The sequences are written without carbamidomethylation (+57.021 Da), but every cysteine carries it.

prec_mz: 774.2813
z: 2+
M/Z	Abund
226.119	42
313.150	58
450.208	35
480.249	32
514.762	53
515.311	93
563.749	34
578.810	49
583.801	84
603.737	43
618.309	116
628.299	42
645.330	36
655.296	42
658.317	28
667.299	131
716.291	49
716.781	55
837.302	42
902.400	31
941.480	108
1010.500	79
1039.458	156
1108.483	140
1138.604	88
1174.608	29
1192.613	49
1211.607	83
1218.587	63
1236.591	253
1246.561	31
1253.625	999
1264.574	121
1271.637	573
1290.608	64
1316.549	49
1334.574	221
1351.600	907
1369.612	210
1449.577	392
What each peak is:
y4: 515.311
y10(2+): 716.781
y7-H3PO4: 902.400
y8-H3PO4: 1039.458
y9-H3PO4(2+): 603.737
y10-H3PO4: 1334.574
b2-H2O: 226.119
b3-H3PO4: 313.150
b4-H3PO4: 450.208
Shortlist:
  DKS(+79.97)HS(+79.97)HT(+79.97)PSRR (70%)
  DKS(+79.97)HSHT(+79.97)PS(+79.97)RR (10%)
  DKS(+79.97)HS(+79.97)HTPS(+79.97)RR (5%)
Positional isomers that this scan does not fully resolve.
Protein match: Serine/arginine repetitive matrix protein 2 (SRRM2, Q9UQ35)
Location: 470-480
Organism: Homo sapiens
Neutral mass: 1546.548 Da

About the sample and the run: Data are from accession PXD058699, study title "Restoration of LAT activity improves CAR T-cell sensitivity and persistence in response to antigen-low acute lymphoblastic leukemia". The origin of the sample is Homo sapiens. Digested with trypsin. Source instrument: Q Exactive HF-X. Multiply charged fragments may be listed at their singly charged m/z, since the data were charge-deconvoluted.